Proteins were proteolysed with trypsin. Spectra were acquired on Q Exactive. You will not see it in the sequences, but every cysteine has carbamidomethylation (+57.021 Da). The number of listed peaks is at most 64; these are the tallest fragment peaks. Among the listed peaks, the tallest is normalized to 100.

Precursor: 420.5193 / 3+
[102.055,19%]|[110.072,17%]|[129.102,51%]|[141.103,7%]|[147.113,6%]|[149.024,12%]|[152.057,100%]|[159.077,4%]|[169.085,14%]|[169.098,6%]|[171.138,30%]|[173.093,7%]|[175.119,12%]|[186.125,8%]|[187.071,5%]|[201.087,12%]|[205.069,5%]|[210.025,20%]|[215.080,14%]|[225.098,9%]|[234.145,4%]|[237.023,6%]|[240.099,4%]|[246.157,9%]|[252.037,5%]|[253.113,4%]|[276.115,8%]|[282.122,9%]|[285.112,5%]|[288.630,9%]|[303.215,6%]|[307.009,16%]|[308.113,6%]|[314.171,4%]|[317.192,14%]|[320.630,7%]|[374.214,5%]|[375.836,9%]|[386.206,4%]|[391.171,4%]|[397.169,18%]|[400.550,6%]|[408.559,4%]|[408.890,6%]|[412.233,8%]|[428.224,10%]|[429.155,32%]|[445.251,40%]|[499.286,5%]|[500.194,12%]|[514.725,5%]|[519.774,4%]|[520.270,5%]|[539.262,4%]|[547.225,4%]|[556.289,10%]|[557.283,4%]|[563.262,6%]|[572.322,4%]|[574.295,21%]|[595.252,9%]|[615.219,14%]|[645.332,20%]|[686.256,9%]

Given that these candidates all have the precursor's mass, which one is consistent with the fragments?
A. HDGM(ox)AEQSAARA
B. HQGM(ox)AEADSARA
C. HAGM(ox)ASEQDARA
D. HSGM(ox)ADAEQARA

Select D (HSGM(ox)ADAEQARA). Counting the matched b and y ions gives 2 for A, 2 for B, 2 for C and 13 for D.

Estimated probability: 99%
Ions assigned: 102.055 (E immonium), 110.072 (H immonium), 215.080 (b4^2), 225.098 (b2), 246.157 (y2), 282.122 (b3), 308.113 (b6^2), 317.192 (y3), 428.224 (y4-NH3), 429.155 (b4), 445.251 (y4), 500.194 (b5), 556.289 (y5-H2O), 574.295 (y5), 615.219 (b6), 645.332 (y6), 686.256 (b7)